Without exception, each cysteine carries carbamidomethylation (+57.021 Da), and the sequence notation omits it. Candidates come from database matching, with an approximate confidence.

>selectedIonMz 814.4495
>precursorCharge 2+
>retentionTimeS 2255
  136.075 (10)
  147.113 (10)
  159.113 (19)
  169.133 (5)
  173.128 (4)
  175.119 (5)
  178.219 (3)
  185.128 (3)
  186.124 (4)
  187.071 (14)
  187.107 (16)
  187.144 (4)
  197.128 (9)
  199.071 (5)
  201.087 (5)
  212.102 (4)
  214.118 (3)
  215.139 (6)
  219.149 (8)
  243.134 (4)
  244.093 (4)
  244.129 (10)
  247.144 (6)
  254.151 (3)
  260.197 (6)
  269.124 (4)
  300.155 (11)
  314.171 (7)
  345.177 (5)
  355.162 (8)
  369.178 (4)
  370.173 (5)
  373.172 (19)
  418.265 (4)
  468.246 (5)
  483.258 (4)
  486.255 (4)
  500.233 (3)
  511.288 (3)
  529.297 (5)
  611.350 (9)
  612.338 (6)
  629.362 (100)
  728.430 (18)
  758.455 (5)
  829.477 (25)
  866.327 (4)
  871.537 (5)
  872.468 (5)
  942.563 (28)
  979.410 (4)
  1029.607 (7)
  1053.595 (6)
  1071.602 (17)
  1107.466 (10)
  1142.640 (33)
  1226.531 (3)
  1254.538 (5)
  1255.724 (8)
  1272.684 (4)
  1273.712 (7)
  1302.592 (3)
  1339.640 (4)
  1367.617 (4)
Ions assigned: [(629.362, "y6"), (1142.640, "y11"), (942.563, "y9"), (829.477, "y8"), (159.113, "a2"), (373.172, "b4"), (728.430, "y7"), (1071.602, "y10"), (187.107, "b2"), (187.071, "internal-GE"), (300.155, "internal-GEI"), (244.129, "b3"), (147.113, "y1"), (611.350, "y6-18"), (197.128, "internal-VP"), (1255.724, "y12"), (355.162, "b4-18"), (314.171, "internal-EIA"), (215.139, "internal-IT"), (1053.595, "y10-18"), (260.197, "y2"), (612.338, "y6-17"), (201.087, "internal-AE"), (370.173, "internal-PNGT"), (169.133, "internal-VP-28"), (468.246, "b5-18"), (345.177, "a4"), (243.134, "internal-EI"), (483.258, "internal-PNGTL"), (486.255, "b5"), (418.265, "y4"), (187.144, "internal-IT-28"), (269.124, "internal-PNG"), (212.102, "internal-PN"), (185.128, "internal-IA")]
Proposed sequence: SVGEIAEITVPNGTLK, firm
Modifications: none | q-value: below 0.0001 | Organism: Flavobacterium johnsoniae
Looks chimeric with: KIELPVITGSENESAIDINKLR (3+, m/z 813.79): y1 175.119, y6 758.455, y7 871.537, y9 1029.607, y11 1272.684

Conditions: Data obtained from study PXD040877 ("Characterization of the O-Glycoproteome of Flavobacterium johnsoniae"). The biological material was derived from Flavobacterium johnsoniae UW101. Conditions of this sample: strain: UW101; extract: SDS-PAGE gel bands, trypsin digest. Enzymatic digestion was performed using trypsin. Tandem mass spectra were obtained on Orbitrap Fusion Lumos.